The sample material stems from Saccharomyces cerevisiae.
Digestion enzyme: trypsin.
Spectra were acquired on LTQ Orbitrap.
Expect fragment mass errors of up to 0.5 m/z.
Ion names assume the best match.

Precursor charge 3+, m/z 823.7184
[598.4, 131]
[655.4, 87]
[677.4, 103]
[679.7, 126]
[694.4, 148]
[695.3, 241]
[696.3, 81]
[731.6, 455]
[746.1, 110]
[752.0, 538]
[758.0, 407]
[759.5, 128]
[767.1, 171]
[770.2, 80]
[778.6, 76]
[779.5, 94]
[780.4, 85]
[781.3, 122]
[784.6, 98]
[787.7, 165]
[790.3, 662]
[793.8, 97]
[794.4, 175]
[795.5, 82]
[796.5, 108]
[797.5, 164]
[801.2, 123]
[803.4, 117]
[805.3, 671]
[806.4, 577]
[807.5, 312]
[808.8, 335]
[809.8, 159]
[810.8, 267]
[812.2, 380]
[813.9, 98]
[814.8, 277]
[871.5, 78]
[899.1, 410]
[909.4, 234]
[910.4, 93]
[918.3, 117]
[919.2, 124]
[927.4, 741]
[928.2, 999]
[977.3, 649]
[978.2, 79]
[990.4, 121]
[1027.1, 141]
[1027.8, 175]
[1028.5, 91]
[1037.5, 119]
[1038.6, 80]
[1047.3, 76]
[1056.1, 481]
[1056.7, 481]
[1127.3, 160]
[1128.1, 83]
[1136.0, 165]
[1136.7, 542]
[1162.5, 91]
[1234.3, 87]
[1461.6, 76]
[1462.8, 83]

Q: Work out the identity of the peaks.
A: 794.4: y6, 909.4: y7 +D, 1037.5: y8 +K, 1136.7: y9 +V, 1461.6: y12 +PEV, 731.6: y12(2+), 767.1: y13(2+) +A, 899.1: y15(2+) +YT, 927.4: y16(2+) +G, 977.3: y17(2+) +V, 1027.8: y18(2+) +T, 1056.1: y19(2+) +G, 1136.0: y20(2+) +C[+57.0215], 790.3: y21(3+) +P, 781.3: b15(2+), 1162.5: b21(2+), 1047.3: y19-H2O(2+), 598.4: b6-H2O, 655.4: b7-H2O, 758.0: y20(3+) or y13-H2O(2+), 795.5: y6 M+1, 910.4: y7 M+1, 1038.6: y8 M+1, 1462.8: y12 M+1

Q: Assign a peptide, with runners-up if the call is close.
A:
1. TPC[+57.0215]GTVGYTAPEVVKDEHYSMK (prob. 99%)

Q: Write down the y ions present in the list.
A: y6, y7, y8, y9, y12, y13, y15, y16, y17, y18, y19, y20 and y21.

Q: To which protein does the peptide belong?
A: Serine/threonine-protein kinase RCK2 (RCK2, P38623), residues 379 to 400.

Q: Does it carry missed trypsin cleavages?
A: Number missed: 1, directly after K15.

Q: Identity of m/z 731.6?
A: m/z 731.6 represents y12(2+), namely the last 12 residues (PEVVKDEHYSMK), charge 2+.